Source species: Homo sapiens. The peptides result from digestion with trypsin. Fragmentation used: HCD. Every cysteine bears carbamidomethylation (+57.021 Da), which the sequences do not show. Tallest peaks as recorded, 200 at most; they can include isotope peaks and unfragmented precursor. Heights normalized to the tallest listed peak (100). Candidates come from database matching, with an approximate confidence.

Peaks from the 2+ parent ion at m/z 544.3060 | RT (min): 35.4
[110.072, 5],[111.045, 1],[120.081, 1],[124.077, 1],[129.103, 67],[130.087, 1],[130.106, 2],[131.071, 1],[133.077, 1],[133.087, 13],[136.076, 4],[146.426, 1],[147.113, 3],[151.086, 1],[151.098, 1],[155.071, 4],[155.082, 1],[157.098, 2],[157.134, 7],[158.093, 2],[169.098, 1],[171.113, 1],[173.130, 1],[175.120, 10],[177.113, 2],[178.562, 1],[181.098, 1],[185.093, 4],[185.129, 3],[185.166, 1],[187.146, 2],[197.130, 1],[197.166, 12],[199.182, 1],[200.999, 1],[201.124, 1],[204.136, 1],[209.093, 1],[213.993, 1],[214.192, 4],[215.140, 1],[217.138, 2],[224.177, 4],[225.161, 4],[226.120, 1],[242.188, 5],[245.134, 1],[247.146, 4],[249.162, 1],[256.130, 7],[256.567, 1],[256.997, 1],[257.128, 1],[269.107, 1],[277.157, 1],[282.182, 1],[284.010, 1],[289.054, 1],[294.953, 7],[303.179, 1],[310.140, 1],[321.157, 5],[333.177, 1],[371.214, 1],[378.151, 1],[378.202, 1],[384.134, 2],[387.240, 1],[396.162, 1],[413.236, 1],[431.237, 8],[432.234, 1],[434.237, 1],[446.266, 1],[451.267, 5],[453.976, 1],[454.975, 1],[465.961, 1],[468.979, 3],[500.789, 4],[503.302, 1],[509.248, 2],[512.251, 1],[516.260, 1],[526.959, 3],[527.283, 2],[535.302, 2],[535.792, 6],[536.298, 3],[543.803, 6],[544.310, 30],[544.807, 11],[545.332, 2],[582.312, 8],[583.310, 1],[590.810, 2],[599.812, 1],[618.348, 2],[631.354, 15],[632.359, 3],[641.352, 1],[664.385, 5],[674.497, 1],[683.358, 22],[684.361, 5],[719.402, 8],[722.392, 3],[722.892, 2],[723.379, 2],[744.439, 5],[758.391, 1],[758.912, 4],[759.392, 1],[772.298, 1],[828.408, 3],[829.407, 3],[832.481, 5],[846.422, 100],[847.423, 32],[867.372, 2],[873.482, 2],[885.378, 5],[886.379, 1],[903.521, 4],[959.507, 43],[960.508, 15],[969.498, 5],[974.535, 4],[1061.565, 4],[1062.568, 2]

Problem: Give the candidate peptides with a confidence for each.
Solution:
- KIYTMIYR (high, 99%)

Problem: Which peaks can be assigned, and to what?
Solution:
y1: 175.12
y3: 451.27
y4: 582.31
y5: 683.36
y6: 846.42
y7: 959.51
b2: 242.19
y1-NH3: 158.09
y2-NH3: 321.16
y3-NH3: 434.24
y5-H2O++: 333.18
y6-H2O: 828.41
b2-H2O: 224.18
b2-NH3: 225.16
b3-H2O: 387.24
a2: 214.19
precursor-H2O++: 535.30
precursor-NH3++: 535.79
internal MI-CO: 217.14
internal MI: 245.13
internal IY-CO: 249.16
internal IY: 277.16
internal YTM-H2O: 378.15
internal IYT: 378.20
internal YTM: 396.16
internal IYTM: 509.25
Imm-Y: 136.08
precursor-NH3++ M+1: 536.30
y4 M+1: 583.31
y5 M+1: 684.36
y6-H2O M+1: 829.41
y6 M+1: 847.42
y7 M+1: 960.51

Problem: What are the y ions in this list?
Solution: y1, y3, y4, y5, y6 and y7.

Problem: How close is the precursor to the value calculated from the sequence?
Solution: We calculate m/z 544.3021, so the error is +7.2 ppm.

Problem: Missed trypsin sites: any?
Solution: 1, after K1.